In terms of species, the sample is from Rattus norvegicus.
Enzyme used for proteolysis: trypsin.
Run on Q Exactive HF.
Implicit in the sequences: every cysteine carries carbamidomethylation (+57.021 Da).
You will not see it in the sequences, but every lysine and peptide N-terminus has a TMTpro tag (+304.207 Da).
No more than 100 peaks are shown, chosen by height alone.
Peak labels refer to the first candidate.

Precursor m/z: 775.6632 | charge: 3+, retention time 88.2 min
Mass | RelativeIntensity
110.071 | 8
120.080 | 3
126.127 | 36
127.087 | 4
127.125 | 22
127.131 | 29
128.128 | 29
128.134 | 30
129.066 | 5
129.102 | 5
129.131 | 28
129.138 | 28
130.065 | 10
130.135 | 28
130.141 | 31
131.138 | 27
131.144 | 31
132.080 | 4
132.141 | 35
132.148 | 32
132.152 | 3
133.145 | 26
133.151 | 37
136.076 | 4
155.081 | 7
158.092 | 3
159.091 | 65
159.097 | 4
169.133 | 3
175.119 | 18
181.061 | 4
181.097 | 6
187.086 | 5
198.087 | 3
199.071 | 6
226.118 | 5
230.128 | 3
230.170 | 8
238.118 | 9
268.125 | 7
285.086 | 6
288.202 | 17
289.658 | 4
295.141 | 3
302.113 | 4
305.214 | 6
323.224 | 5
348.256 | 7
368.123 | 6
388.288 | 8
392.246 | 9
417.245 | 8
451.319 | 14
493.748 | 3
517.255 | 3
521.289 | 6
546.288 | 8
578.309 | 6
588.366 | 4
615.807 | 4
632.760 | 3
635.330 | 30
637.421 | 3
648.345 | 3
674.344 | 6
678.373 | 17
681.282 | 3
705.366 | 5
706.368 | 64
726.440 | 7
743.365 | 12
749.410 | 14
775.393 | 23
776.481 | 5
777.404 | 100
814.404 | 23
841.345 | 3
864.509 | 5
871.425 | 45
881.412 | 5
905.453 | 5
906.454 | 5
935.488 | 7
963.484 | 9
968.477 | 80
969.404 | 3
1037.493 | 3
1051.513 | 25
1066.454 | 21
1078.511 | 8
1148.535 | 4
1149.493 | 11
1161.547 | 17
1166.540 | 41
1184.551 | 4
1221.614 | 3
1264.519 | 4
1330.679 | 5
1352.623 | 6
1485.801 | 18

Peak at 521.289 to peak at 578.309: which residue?
Gap of 57.020 observed, consistent with residue mass 57.021 for glycine (G).

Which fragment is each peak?
175.119  y1 +R
288.202  y2 +L
417.245  y3 +E
546.288  y4 +E
674.344  y5 +Q
841.345  y6 +S[+79.9663]
969.404  y8 +GA
1066.454  y9 +P
392.246  b1 +S
521.289  b2 +E
578.309  b3 +G
635.330  b4 +G
706.368  b5 +A
777.404  b6 +A
963.484  b7 +W
1078.511  b8 +D
158.092  y1-17
743.365  y6-98
814.404  y7-98
871.425  y8-98
968.477  y9-98
1149.493  y10-98
1264.519  y11-98
632.760  y11-98^2
1161.547  b9-98
678.373  a5
749.410  a6
935.488  a7
127.087  int PG-28
129.066  int GA
155.081  int PG
226.118  int PGA
302.113  int WD
159.091  imm W
305.214  whole tag
126.127  reporter ion
127.125  reporter ion
127.131  reporter ion
128.128  reporter ion
128.134  reporter ion
129.131  reporter ion
129.138  reporter ion
130.135  reporter ion
130.141  reporter ion
131.138  reporter ion
131.144  reporter ion
132.141  reporter ion
132.148  reporter ion
132.152  reporter ion
133.145  reporter ion
133.151  reporter ion

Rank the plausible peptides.
SEGGAAWDT[+79.9663]PGAS[+79.9663]QEELR (very strong, 99%)